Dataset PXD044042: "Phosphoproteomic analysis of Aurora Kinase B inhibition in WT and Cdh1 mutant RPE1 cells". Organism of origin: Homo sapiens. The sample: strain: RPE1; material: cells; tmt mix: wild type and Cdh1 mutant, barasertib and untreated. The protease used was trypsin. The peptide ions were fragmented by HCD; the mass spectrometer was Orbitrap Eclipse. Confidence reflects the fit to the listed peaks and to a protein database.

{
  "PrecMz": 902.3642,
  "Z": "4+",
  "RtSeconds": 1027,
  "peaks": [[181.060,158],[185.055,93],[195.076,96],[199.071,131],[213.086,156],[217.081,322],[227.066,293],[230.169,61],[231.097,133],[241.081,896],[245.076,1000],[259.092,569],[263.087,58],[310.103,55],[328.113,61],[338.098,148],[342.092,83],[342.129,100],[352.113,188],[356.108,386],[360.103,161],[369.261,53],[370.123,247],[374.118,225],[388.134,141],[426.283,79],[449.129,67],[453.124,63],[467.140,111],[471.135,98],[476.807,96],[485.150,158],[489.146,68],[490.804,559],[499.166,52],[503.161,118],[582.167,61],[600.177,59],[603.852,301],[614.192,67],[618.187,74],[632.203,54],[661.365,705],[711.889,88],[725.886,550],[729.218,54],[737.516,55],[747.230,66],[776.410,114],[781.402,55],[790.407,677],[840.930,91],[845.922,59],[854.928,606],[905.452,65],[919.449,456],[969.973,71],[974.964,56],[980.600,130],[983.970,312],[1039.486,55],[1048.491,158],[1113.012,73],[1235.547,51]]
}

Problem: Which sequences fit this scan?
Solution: (+304.21)-K(+304.21)NEPEDEEEEEEEEDEDEEEEDED
Probability: 0.99

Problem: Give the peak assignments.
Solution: 245.076 y2-H2O, 241.081 int. EE-H2O, 661.365 b6++, 790.407 b8++, 854.928 b9++, 259.092 int. EE, 490.804 b3++, 725.886 b7++, 919.449 b10++, 356.108 int. EDE-H2O, 983.970 b11++, 603.852 b5++, 370.123 int. EEE-H2O, 374.118 int. EDE, 360.103 y3-H2O, 1048.491 b12++, 388.134 int. EEE, 231.097 int. EE-CO, 980.600 b3, 503.161 int. EDEE, 342.129 int. PED, 426.283 b2++, 618.187 y5-H2O, 1113.012 b13++, 489.146 y4-H2O, 747.230 y6-H2O, 845.922 b9-H2O++, 263.087 y2, 974.964 b11-H2O++, 737.516 b1, 781.402 b8-H2O++, 1039.486 b12-H2O++, 369.261 b1++

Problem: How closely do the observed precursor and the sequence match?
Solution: The expected m/z is 902.3652, making the error -1.1 ppm.

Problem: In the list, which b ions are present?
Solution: b1, b2, b3, b5, b6, b7, b8, b9, b10, b11, b12 and b13.

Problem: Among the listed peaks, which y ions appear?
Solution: y2.

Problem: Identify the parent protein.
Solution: High mobility group protein B2 (HMGB2, P26583), residues 184 to 207.